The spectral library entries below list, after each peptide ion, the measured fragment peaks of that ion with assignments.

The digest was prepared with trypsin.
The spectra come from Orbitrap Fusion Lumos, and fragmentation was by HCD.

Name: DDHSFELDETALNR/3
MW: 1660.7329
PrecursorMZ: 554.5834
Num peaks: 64
145.096 6
147.112 6
157.133 7
159.076 6
175.118 24 y1
178.265 45
185.055 10
187.143 9
197.127 7
201.123 6 int LD-CO
202.081 6
212.066 10
213.049 8 b2-H2O
215.138 12
217.081 7 int DE-CO
229.117 15 int LD
230.076 48
236.647 7
245.076 19 int DE
272.134 11 y2-NH3
288.203 6
289.161 30 y2
328.112 10
343.160 11
368.119 12 b3
375.234 11
399.674 6
400.698 6 y7-H2O(2+)
402.245 73 y3
419.242 7
437.140 8 b4-H2O
455.151 19 b4
472.286 9
473.282 93 y4
529.307 18
534.269 12
548.580 6 prec-H2O(3+)
574.222 6 a5
574.329 87 y5
584.208 19 b5-H2O
602.218 18 b5
663.312 30
685.361 19 y6-H2O
691.774 6
700.281 20
703.371 28 y6
713.251 7 b6-H2O
731.261 100 b6
764.359 56
766.434 8
800.388 18 y7-H2O
811.373 8
816.349 6 a7
818.398 35 y7
823.417 6
826.333 7 b7-H2O
844.345 34 b7
877.442 17
894.454 16
941.355 6 b8-H2O
959.372 41 b8
995.501 8
1088.414 20 b9
1171.448 8 b10-H2O
Posterior probability: 0.99

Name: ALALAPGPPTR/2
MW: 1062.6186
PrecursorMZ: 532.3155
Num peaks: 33
129.102 1
136.075 1
157.133 20 a2
173.128 1
175.118 2 y1
178.266 4
183.149 1
185.128 19 b2
211.144 4
235.639 1
253.190 1
256.165 35 b3
282.181 4 int LAP
298.212 2 int LAL
299.207 3
312.676 13 y6(2+)
324.227 2
327.202 18
341.254 5 a4
348.195 4 y7(2+)
369.249 10 b4
395.264 5
412.291 6 a5
440.286 4 b5
453.245 1 y4-NH3
470.270 3 y4
527.292 4 y5
607.319 3 y6-NH3
624.345 100 y6
677.372 1 y7-H2O
695.381 31 y7
808.465 13 y8
879.502 21 y9
Posterior probability: 0.99